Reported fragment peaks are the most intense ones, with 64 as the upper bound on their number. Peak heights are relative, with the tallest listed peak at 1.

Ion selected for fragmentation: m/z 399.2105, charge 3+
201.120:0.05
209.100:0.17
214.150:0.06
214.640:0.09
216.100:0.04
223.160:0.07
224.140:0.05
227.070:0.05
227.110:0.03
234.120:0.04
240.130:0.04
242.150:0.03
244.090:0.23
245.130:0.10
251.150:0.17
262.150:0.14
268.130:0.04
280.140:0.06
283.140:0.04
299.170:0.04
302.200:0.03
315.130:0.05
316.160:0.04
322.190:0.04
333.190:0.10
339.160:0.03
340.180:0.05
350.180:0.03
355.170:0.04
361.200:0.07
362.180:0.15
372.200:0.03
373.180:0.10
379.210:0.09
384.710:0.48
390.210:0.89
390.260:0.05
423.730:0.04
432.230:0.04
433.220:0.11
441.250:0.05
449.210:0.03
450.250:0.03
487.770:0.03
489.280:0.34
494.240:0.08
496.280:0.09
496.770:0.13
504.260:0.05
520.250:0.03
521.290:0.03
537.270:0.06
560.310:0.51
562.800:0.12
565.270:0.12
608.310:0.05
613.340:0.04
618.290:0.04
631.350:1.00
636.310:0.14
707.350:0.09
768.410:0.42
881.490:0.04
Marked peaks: 262.150 y2+, 333.190 y3+, 390.210 y4+, 489.280 y5+, 560.310 y6+, 631.350 y7+, 768.410 y8+, 384.710 y8++, 881.490 y9+, 441.250 y9++, 562.800 y11++, 315.130 b3+, 565.270 b5+, 283.140 b5++, 636.310 b6+, 707.350 b7+, 432.230 b9++, 316.160 y3-NH3+, 372.200 y4-H2O+, 373.180 y4-NH3+, 613.340 y7-H2O+, 496.280 y10-H2O++, 496.770 y10-NH3++, 618.290 b6-H2O+, 216.100 internal GAS, 242.150 internal QL, 251.150 internal LH, 280.140 internal HAA, 299.170 internal AAVG, 322.190 internal LHA, 379.210 internal QLH
First choice: ADQLHAAVGASR [0.99]
Theoretical neutral mass: 1194.6105 Da; Intensity explained: 73%; Cleavage: one end was not made by the enzyme

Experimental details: The sample originates from Rattus norvegicus. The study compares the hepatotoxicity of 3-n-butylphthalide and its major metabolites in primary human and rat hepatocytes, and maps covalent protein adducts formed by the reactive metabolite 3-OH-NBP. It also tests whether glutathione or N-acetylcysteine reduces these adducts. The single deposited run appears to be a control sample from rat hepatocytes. The proteins had been digested by trypsin. The instrument was Q Exactive HF-X.